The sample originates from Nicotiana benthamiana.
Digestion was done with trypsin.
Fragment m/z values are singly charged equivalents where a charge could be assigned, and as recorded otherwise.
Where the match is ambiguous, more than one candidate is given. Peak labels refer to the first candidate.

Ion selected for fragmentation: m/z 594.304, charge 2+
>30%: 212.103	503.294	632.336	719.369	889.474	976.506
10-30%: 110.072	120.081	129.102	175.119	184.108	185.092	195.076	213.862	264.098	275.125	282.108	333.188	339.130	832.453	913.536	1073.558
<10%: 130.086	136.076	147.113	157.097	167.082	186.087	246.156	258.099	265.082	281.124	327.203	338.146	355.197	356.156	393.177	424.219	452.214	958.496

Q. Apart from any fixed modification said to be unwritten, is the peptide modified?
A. Negative.

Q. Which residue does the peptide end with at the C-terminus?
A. Arginine (R)

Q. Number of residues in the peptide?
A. 12 residues.

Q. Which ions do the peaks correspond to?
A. y1+ 175.119, y2+ 246.156, y3+ 333.188, y5+ 503.294, y6+ 632.336, y7+ 719.369, y8+ 832.453, y9+ 889.474, y10+ 976.506, y11+ 1073.558, b2+ 212.103, b4+ 356.156, y10-H2O+ 958.496, b2-NH3+ 195.076, b3-H2O+ 281.124, b3-NH3+ 282.108, b4-H2O+ 338.146, b4-NH3+ 339.130, b5-NH3+ 452.214, a2+ 184.108, int. PS-CO 157.097, int. PS-H2O 167.082, int. PS 185.092, int. PSGL 355.197

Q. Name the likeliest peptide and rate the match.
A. NPSGLSEGISAR (confident, 99%)

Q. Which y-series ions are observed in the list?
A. y1, y2, y3, y5, y6, y7, y8, y9, y10 and y11.